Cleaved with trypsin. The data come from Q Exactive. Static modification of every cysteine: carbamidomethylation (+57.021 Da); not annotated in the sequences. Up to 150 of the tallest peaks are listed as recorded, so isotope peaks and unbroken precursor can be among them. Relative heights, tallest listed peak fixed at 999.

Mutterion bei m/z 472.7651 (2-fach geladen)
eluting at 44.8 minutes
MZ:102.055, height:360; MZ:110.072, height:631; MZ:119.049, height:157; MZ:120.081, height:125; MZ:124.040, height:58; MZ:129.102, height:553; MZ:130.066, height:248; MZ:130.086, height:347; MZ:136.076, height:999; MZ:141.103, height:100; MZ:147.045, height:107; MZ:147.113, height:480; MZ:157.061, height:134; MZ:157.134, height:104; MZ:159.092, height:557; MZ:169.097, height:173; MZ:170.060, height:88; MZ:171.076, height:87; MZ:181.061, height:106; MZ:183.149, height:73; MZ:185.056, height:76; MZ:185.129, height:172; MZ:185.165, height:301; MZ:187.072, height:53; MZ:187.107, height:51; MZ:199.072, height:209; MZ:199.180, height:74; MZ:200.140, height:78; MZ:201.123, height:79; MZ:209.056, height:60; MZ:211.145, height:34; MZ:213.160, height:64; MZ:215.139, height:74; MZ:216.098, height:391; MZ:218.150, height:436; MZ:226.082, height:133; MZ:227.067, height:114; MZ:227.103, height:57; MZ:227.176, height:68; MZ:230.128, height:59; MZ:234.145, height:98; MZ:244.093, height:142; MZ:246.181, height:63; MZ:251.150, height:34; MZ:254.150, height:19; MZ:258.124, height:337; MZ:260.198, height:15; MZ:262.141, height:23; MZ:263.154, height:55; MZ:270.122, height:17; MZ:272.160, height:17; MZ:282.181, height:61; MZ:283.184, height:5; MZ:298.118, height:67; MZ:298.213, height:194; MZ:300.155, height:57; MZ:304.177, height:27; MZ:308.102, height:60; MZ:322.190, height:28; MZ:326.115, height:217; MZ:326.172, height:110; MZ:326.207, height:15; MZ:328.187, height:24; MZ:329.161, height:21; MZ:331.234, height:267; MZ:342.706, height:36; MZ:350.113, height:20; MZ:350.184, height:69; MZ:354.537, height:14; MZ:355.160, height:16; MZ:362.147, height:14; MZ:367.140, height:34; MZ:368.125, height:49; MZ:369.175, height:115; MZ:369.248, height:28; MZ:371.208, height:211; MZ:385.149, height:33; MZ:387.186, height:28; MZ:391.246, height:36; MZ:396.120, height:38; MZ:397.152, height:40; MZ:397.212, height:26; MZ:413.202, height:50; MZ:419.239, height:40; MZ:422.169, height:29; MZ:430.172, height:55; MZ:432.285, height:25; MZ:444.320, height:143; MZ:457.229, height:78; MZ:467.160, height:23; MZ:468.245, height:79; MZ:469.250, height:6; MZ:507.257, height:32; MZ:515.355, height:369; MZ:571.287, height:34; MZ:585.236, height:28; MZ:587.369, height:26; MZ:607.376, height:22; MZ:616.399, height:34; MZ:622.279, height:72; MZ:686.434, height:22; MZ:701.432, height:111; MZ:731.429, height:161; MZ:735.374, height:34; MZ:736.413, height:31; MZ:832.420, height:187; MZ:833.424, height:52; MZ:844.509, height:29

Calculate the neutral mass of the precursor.
943.516 Da, where the mass equals 2 times (m/z − 1.00728).

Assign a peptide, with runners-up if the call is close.
NEWALLAK, probability 0.99

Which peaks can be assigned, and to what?
102.055 -> imm E; 129.102 -> y1-H2O; 130.086 -> y1-NH3; 147.113 -> y1; 159.092 -> imm W; 200.140 -> y2-H2O; 201.123 -> y2-NH3; 216.098 -> a2; 218.150 -> y2; 226.082 -> b2-H2O; 227.067 -> b2-NH3; 244.093 -> b2; 298.213 -> int ALL; 331.234 -> y3; 342.706 -> y6-NH3(2+); 369.248 -> int ALLA; 371.208 -> int WAL; 430.172 -> b3; 444.320 -> y4; 515.355 -> y5; 701.432 -> y6
Another precursor seems to contribute: VLDALSVVK [z=2] - 213.160 -> b2; 246.181 -> y2; 328.187 -> b3; 616.399 -> y6; 731.429 -> y7; 844.509 -> y8